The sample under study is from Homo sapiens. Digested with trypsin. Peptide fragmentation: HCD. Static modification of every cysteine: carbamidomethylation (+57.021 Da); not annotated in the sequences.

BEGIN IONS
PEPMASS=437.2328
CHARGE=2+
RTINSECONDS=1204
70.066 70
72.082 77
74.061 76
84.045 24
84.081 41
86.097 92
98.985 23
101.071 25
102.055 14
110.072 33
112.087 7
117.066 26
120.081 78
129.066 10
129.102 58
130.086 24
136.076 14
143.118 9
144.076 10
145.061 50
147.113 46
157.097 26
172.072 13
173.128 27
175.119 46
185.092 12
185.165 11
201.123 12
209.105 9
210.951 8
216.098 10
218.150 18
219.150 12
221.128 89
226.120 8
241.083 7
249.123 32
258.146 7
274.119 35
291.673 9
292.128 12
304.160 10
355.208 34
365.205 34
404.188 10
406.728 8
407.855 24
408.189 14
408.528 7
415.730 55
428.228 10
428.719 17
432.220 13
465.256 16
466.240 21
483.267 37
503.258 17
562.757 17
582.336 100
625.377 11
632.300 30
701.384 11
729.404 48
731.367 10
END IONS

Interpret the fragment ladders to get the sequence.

A precursor at m/z 437.2328 with charge 2+ means a neutral mass of 872.451 Da.

y ions, from the C-terminus, starting at water plus a proton (19.018):
y1 147.113: +128.095 = K
y2 218.150: +71.037 = A
y3 355.208: +137.058 = H
y4 483.267: +128.059 = Q
y5 582.336: +99.069 = V
y6 729.404: +147.068 = F
Gap from the last y ion to MH+: 144.05 = a gap that fits G + S (order open)

Take a proton (1.007) as the start and read the b series from the N-terminus:
b(n) 145.061: +144.054 = a gap that fits G + S (order open)
b(n) 292.128: +147.067 = F

Sequence with mass gaps: [144.054 Da]FVQHAK.

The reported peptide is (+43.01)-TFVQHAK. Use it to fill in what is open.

(+43.01)-T accounts for the 144.054 gap (calc. 144.053).
Whole peptide: calculated 872.450 Da, measured 872.451.

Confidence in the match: 0.99
Labelled peaks: 147.113 = y1 | 218.150 = y2 | 355.208 = y3 | 483.267 = y4 | 582.336 = y5 | 291.673 = y5^2+ | 729.404 = y6 | 365.205 = y6^2+ | 145.061 = b1 | 292.128 = b2 | 129.102 = y1-H2O | 130.086 = y1-NH3 | 201.123 = y2-NH3 | 465.256 = y4-H2O | 466.240 = y4-NH3 | 274.119 = b2-H2O | 117.066 = a1 | 428.228 = parent-H2O^2+ | 428.719 = parent-NH3^2+ | 209.105 = HA internal | 72.082 = imm(V) | 74.061 = imm(T) | 84.045 = imm(Q-NH3) | 84.081 = imm(K-NH3) | 101.071 = imm(Q) | 110.072 = imm(H) | 120.081 = imm(F)